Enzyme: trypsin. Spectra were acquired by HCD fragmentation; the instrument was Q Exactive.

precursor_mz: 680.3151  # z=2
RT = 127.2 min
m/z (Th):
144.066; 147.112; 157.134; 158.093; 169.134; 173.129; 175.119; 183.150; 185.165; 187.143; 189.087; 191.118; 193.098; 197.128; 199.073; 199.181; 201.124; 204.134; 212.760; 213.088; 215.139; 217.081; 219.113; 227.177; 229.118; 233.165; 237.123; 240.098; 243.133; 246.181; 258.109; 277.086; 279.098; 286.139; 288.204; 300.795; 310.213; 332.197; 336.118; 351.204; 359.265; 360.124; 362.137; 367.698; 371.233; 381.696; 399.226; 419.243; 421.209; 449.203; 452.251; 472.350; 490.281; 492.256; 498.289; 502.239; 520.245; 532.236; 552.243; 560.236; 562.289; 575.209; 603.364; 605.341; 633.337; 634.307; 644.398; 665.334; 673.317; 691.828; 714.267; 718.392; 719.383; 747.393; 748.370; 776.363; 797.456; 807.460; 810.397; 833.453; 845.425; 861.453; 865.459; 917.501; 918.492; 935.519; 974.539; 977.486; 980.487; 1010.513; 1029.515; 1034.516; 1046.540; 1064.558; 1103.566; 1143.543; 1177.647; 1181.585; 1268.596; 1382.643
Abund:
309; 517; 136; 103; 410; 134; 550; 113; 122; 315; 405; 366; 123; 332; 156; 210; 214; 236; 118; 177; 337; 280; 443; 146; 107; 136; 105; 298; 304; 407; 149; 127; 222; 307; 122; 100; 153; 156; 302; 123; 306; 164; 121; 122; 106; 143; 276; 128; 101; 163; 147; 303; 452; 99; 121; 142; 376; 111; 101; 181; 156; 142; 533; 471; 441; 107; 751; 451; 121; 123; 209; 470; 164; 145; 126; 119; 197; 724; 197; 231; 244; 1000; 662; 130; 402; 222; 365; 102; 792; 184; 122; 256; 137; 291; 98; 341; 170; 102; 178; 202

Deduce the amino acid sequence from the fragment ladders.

Since the precursor at m/z 680.3151 has charge 2+, its neutral mass is 1358.616 Da.

y series (read from the C-terminus; start 19.018, water plus a proton):
y1 175.119: +156.101 = R
y2 288.204: +113.085 = L/I
y3 419.243: +131.039 = M
y4 490.281: +71.038 = A
y5 603.364: +113.083 = L/I
y6 718.392: +115.028 = D
y7 865.459: +147.067 = F
y8 980.487: +115.028 = D
y9 1143.543: +163.056 = Y
Remaining mass between the last y ion and MH+: 216.08 = possibly D + T, or E + S

From these steps alone: (216.08 Da)YDFDLAMLR. L = Leu or Ile.

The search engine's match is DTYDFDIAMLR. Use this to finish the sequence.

DT accounts for the 216.08 gap (calc. 216.075).
The whole peptide comes to 1358.618 Da, against 1358.616 measured.

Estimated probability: 0.99
Ion assignments:
980.487  y8
865.459  y7
175.119  y1
603.364  y5
718.392  y6
490.281  y4
189.087  a2
1143.543  y9
217.081  b2
199.073  b2-18
419.243  y3
288.204  y2
362.137  b3-18
158.093  y1-17
Probably co-isolated: LKEM[Oxidation]FPVIEQYGDILVK (3+, m/z 680.03): y1 147.112, y2 246.181, y3 359.265, y4 472.350, y6 644.398, b5 665.334, y7 807.460, b7 861.453, y8 935.519, b8 974.539, y9 1064.558, y10 1177.647